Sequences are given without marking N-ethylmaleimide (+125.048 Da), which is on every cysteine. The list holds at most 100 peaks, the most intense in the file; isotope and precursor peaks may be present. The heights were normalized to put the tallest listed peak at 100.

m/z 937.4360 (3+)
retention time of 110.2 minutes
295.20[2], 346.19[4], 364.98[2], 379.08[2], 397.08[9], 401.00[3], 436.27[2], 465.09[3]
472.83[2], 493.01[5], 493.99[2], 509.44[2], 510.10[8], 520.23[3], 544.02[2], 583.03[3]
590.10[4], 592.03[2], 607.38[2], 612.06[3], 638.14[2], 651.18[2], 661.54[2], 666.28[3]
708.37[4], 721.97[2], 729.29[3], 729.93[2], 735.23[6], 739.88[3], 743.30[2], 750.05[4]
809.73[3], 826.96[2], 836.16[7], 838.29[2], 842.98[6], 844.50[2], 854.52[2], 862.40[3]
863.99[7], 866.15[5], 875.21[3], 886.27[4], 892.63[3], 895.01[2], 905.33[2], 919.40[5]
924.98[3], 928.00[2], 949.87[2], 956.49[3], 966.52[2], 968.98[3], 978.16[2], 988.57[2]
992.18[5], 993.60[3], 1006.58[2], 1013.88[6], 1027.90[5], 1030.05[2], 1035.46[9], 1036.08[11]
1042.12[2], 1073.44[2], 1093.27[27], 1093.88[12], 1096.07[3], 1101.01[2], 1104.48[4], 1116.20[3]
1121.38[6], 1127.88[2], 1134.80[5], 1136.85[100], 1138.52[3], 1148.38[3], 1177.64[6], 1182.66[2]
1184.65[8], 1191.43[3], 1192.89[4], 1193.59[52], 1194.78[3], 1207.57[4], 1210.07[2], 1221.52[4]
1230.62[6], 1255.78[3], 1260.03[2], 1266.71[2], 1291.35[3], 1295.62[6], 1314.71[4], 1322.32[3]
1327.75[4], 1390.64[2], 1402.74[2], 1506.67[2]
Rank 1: GYGFISDSEGNDVFVHYSGIVTDGFK (0.99)
Formula: C128H180N30O42
Monoisotopic mass: 2809.2871 Da
Mass error: -0.3 ppm
Backbone bonds with an ion: 8 of 25
Neutral mass: 2809.286 Da
Order not fixed by the main ion series: G1-Y2, G3-F4, S8-E9, G10-I20, V21-D23, G24-K26
Assignments: 1136.85 y21++, 1193.59 y22++, 1093.27 y20++, 1036.08 y19++, 397.08 a4, 1184.65 y22-H2O++, 510.10 a5, 1230.62 b23++, 1295.62 y24++, 666.28 y6, 956.49 b9, 520.23 b5-H2O

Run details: Proteins were subjected to digestion with trypsin. These are CID spectra acquired on Orbitrap Fusion Lumos. Fragment tolerance: 0.5 m/z.